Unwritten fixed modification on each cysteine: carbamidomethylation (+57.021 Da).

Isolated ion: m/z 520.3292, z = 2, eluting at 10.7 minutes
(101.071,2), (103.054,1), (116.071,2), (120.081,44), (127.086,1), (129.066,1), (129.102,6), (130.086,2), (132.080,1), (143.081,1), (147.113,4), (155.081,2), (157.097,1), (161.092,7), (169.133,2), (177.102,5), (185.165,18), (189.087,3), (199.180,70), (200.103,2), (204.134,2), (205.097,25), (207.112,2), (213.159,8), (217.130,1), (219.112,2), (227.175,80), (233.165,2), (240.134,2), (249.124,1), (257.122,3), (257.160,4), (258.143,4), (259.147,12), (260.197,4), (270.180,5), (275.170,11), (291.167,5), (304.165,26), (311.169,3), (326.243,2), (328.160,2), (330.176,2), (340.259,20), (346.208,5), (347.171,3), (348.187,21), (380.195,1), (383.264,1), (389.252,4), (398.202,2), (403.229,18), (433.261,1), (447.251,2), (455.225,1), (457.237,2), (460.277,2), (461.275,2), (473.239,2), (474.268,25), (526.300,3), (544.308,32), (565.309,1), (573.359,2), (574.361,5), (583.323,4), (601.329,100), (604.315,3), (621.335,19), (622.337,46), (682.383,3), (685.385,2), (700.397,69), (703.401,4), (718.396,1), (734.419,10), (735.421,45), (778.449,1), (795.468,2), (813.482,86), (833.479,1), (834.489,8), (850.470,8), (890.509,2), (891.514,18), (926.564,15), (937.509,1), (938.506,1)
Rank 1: ILLVGPVGSGK
Confidence: very strong, 99%
Runners-up: none found
PTMs: none
Elemental formula: C48H86N12O13
Monoisotopic mass: 1038.6437 Da
Precursor mass error: +0.1 ppm
Share of listed intensity explained: 58%
Bonds covered: 10 of 10
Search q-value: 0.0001
Neutral mass: 1038.644 Da
Order not fixed by the main ion series: none
Fragment ions: {"147.11": "y1+ +K", "204.13": "y2+ +G", "291.17": "y3+ +S", "348.19": "y4+ +G", "447.25": "y5+ +V", "544.31": "y6+ +P", "601.33": "y7+ +G", "700.40": "y8+ +V", "813.48": "y9+ +L", "926.56": "y10+ +L", "227.18": "b2+ +IL", "340.26": "b3+ +L", "129.10": "y1-H2O+", "130.09": "y1-NH3+", "330.18": "y4-H2O+", "526.30": "y6-H2O+", "583.32": "y7-H2O+", "682.38": "y8-H2O+", "795.47": "y9-H2O+", "199.18": "a2+", "127.09": "GP-CO internal", "155.08": "GP internal", "157.10": "VG internal", "185.17": "LV-CO internal", "213.16": "LV internal", "270.18": "LVG internal", "311.17": "GPVG internal", "326.24": "LLV internal", "383.26": "LLVG internal", "398.20": "PVGSG internal"}

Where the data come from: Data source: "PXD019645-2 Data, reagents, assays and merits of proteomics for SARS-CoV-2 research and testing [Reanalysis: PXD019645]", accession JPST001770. The proteins were cleaved with trypsin. Data were collected on Orbitrap Fusion Lumos.